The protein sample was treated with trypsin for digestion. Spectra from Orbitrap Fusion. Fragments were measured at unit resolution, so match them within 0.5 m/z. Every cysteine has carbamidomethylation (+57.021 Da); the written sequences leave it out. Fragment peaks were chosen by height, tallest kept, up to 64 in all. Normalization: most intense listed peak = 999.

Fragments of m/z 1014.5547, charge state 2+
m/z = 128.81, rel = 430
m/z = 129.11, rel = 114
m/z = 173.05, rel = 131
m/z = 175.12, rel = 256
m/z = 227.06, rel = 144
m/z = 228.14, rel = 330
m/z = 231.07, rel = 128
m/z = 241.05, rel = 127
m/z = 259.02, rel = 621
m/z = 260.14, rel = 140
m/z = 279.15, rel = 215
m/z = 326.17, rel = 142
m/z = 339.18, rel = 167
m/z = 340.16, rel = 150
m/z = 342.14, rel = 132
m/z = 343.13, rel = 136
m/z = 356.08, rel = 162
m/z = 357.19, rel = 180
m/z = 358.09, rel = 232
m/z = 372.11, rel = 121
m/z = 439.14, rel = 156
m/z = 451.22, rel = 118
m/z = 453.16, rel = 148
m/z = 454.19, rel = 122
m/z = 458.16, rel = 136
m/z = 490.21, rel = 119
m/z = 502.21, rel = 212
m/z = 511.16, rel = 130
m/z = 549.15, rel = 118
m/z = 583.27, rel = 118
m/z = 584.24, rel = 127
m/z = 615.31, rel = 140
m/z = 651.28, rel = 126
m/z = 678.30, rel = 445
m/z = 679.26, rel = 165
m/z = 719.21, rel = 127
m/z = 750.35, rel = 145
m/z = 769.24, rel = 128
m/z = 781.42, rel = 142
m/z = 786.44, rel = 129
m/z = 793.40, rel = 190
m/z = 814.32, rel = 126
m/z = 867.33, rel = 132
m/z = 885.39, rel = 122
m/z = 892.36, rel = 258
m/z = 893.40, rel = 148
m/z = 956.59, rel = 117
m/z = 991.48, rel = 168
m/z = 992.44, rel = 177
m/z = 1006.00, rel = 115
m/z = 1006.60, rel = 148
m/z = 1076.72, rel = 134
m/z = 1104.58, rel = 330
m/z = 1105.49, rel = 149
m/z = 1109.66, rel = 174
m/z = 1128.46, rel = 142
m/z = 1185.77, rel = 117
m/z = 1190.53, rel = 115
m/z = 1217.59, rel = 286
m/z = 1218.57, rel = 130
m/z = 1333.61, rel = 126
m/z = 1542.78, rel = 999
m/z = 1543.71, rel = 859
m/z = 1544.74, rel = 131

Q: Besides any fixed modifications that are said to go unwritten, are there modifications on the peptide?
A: No, none.

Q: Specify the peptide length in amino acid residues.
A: It has 17 residues.

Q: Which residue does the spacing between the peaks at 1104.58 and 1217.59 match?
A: Here the gap is 113.01, a match for leucine or isoleucine (L/I) with its residue mass of 113.08.

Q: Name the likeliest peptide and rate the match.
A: EEVKPLDLLVVDQFIDR (confidence 99%)

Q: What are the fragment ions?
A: y13 at 1542.78, y13 iso1 at 1543.71, b2 at 259.02, y5 at 678.30, y9 at 1104.58, y10 at 1217.59, y7 at 892.36, y1 at 175.12, b3 at 358.09, b7-H2O or y6 at 793.40, y8 at 991.48, y9 iso1 at 1105.49, y7 iso1 at 893.40, a4 at 458.16, y10 iso1 at 1218.57, a2 at 231.07, b2-H2O at 241.05, b12-NH3 at 1333.61, y15++ at 885.39, b5 at 583.27

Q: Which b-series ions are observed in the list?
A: b2, b3 and b5.